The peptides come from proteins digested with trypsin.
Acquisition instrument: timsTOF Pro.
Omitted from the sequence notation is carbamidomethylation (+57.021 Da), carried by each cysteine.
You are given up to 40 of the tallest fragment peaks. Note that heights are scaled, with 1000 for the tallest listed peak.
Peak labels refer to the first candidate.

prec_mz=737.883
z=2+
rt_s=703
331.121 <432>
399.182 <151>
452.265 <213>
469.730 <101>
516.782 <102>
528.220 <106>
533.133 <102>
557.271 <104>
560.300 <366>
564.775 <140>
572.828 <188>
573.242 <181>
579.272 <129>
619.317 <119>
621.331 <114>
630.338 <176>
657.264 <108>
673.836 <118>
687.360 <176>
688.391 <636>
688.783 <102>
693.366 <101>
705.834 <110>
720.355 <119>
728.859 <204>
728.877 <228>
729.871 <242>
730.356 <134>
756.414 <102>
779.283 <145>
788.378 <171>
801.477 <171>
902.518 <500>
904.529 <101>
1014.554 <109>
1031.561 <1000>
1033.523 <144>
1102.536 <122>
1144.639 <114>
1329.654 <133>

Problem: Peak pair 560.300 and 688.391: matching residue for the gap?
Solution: Gap of 128.091 observed, consistent with residue mass 128.095 for lysine (K).

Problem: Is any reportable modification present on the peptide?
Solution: None to report.

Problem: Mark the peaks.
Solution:
1031.561 y9
688.391 y6
902.518 y8
331.121 b3
560.300 y5
728.877 precursor-H2O^2
572.828 y10^2
573.242 b5
630.338 y11^2
687.360 y12^2
801.477 y7
621.331 y11-H2O^2
1144.639 y10
1014.554 y9-NH3
657.264 b6-NH3

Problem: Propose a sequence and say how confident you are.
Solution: TNDIETLKGEQVK [near certain, 99%]

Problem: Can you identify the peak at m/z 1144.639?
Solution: At m/z 1144.639 the ion is y10, which denotes the last 10 residues (IETLKGEQVK), charge 1+.

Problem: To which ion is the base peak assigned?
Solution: Peak at m/z 1031.561, assigned y9: the last 9 residues (ETLKGEQVK), charge 1+.

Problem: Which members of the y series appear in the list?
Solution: y5, y6, y7, y8, y9, y10, y11 and y12.